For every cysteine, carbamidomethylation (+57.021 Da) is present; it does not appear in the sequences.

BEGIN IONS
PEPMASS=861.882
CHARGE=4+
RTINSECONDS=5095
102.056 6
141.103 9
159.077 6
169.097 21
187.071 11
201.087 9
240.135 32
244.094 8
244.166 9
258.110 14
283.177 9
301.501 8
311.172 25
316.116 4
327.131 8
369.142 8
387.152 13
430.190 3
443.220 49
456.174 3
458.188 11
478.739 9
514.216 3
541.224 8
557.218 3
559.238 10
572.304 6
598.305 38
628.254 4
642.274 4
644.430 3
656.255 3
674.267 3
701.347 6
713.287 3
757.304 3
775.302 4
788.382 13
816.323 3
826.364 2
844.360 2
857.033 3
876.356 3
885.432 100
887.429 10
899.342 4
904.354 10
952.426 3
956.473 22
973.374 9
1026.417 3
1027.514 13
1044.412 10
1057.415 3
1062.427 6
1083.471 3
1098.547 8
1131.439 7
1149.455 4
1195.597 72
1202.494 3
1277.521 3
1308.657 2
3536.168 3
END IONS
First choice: ADAEATSEESASAGEEQENETLPAAAPSEAEQPK
Assignment confidence: confident, 99%
Modified residues: none
Monoisotopic mass: 3443.4972 Da
Explained intensity: 88%
Cleavages seen: 18 of 33
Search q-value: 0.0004
Protein: Heterochromatin protein 1-binding protein 3 (HP1BP3, Q5ZM33)
Precursor neutral mass: 3443.499 Da
Ions assigned: y8 = 885.432, y12 = 1195.597, y8++ = 443.220, y12++ = 598.305, internal PAA = 240.135, internal PAAA = 311.172, y9 = 956.473, internal PA = 169.097, b3 = 258.110, b4 = 387.152, y7 = 788.382, y10 = 1027.514, b5 = 458.188, b2 = 187.071, b6 = 559.238, b9 = 904.354, b11-H2O = 1044.412, y2 = 244.166, y9++ = 478.739, b10-H2O = 973.374, internal PA-CO = 141.103, internal AE = 201.087, internal EN = 244.094, b6-H2O = 541.224, y11 = 1098.547, b4-H2O = 369.142, b12-H2O = 1131.439, y6 = 701.347, y5 = 572.304, Imm-E = 102.056, b11 = 1062.427, a2 = 159.077, internal PSEAEQ = 642.274, internal DAE = 316.116, b12 = 1149.455, b7-H2O = 628.254, b14 = 1277.521, b8-H2O = 757.304, b13-H2O = 1202.494, internal PSEAE = 514.216, a9 = 876.356, a5 = 430.190

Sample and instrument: Conditions of this sample: organism: Gallus gallus; fraction: high-pH fraction 7. Proteolysis: trypsin. Spectra were recorded on Q Exactive using HCD fragmentation.